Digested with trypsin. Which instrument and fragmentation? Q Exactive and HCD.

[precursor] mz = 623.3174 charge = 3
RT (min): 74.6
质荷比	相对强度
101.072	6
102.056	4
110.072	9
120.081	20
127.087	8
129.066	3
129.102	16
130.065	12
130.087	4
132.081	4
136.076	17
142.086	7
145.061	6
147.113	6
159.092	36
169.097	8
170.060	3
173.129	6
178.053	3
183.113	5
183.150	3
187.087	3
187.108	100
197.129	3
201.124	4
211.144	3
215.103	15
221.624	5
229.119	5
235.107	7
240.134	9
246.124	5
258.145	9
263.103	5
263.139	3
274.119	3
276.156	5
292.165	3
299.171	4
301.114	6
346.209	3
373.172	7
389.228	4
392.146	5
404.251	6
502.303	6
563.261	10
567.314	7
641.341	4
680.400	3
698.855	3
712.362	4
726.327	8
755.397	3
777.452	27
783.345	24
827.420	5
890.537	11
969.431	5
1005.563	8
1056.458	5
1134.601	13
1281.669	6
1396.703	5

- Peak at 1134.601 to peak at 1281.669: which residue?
  The two peaks differ by 147.068; this matches phenylalanine (F), residue mass 147.068.

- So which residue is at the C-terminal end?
  K = lysine.

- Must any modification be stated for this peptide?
  Negative.

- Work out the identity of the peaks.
  102.056 imm. E, 120.081 imm. F, 129.102 y1-18, 130.087 y1-17, 136.076 imm. Y, 145.061 int GS, 147.113 y1, 173.129 int SL-28, 183.113 int SL-18, 183.150 int LP-28, 187.108 a2, 201.124 int SL, 211.144 int LP, 215.103 b2, 229.119 int LD, 235.107 int DF-28, 258.145 y2-18, 263.103 int DF, 276.156 y2, 292.165 int YK, 373.172 int GSLD, 389.228 y6^2+, 392.146 int DFE, 404.251 y3, 502.303 int PLYK, 567.314 y4, 641.341 y10^2+, 680.400 y5, 698.855 y11^2+, 755.397 y12^2+, 777.452 y6, 827.420 y14^2+, 890.537 y7, 1005.563 y8, 1134.601 y9, 1281.669 y10, 1396.703 y11

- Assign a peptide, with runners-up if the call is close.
  DVGSLDFEDLPLYKEK - confident

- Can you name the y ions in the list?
  y1, y2, y3, y4, y5, y6, y7, y8, y9, y10, y11, y12 and y14.

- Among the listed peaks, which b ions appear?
  b2.

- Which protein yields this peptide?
  Lysophospholipase D GDPD3 (GDPD3, Q7L5L3), residues 99 to 114.

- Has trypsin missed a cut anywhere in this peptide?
  The peptide has 1, after K14.